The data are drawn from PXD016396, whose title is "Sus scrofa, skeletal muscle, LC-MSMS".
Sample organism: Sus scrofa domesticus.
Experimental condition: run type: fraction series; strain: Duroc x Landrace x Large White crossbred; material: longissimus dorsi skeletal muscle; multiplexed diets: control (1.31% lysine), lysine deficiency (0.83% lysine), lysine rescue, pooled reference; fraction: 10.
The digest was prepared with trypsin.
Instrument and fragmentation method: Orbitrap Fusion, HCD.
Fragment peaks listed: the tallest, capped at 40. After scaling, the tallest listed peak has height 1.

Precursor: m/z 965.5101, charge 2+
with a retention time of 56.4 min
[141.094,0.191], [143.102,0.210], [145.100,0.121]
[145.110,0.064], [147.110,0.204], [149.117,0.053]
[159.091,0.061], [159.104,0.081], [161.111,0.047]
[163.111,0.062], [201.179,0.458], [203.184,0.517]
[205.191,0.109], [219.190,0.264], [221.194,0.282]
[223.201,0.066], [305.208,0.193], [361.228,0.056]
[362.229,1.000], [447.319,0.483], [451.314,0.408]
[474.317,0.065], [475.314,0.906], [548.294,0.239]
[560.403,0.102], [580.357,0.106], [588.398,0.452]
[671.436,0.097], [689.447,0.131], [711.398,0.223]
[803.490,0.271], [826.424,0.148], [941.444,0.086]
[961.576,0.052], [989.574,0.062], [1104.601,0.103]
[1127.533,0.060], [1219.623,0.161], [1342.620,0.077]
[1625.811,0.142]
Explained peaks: y(1) +K(+304.21) at 451.314, y(2) +E at 580.357, y(3) +M at 711.398, y(4) +D at 826.424, y(5) +D at 941.444, y(6) +W at 1127.533, y(8) +TN at 1342.620, b(1) +(+304.21)-G at 362.229, b(2) +I at 475.314, b(3) +I at 588.398, b(4) +T at 689.447, b(5) +N at 803.490, b(6) +W at 989.574, b(7) +D at 1104.601, b(8) +D at 1219.623, b(4)-H2O at 671.436, a(2) at 447.319, a(3) at 560.403, a(6) at 961.576, imm W at 159.091
Leading candidate: (+304.21)-GIITNWDDMEK(+304.21) - 0.99
Chemical formula: C71[13C]14H136N20[15N]2O26S
Intensity explained: 59%
Cleavages seen: 10 of 10
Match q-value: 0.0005
Measured neutral mass: 1929.006 Da
Termini: one end was not made by the enzyme
Order taken from the database: none